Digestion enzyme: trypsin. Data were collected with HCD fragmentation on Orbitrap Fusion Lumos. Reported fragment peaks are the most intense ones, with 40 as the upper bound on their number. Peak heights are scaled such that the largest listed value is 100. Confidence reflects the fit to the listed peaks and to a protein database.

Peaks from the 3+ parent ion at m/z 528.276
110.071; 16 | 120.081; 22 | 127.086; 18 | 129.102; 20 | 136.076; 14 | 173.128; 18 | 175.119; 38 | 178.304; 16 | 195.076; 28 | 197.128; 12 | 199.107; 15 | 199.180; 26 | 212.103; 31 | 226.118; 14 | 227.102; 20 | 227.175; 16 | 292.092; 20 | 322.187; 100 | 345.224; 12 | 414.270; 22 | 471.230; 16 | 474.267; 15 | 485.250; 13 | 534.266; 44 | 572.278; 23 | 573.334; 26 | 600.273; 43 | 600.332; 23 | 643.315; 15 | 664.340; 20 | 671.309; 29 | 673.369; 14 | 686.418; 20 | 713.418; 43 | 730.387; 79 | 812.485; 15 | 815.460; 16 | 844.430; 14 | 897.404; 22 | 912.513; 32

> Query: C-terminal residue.
The residue is arginine (R).

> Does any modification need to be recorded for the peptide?
No, there is none to report.

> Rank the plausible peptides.
#1 RAENEAPEIVEIGR - 99%

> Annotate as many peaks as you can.
ion	m/z
b5	600.273
y1	175.119
y8	912.513
b6	671.309
y5	573.334
a5	572.278
b8	897.404
y6	686.418
b4	471.230
y7	815.460
a6	643.315
y4	474.267
y3	345.224